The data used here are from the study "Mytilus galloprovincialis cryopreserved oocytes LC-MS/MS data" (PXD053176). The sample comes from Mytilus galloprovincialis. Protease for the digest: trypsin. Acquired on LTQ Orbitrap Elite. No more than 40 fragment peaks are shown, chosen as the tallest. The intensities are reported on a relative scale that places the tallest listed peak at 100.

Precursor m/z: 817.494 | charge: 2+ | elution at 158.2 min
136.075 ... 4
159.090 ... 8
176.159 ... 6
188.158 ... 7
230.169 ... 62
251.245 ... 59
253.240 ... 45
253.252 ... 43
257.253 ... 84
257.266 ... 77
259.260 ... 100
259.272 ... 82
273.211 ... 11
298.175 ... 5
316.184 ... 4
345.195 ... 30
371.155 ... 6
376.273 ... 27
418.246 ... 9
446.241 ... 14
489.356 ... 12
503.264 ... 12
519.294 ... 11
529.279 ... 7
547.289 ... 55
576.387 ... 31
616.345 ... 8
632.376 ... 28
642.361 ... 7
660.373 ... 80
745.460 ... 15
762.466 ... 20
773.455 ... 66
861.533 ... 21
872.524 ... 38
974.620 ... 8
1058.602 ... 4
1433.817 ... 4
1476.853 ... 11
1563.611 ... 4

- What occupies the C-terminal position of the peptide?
  Lysine (K)

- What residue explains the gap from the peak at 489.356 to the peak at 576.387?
  With a residue mass of 87.032, serine (S) matches the gap of 87.031.

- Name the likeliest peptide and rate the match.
  * (tmt)-DTTLIVWSIK(tmt) | 99%

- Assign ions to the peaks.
  660.37: b4, 773.46: b5, 230.17: intact tag, 547.29: b3, 872.52: b6, 576.39: y3, 345.20: b1, 632.38: a4, 376.27: y1, 861.53: y5, 762.47: y4, 745.46: a5, 446.24: b2, 489.36: y2, 519.29: a3, 418.25: a2, 974.62: y6, 159.09: immonium W, 642.36: b4-H2O, 529.28: b3-H2O, 298.18: internal-TTL-H2O, 316.18: internal-TTL, 1058.60: b7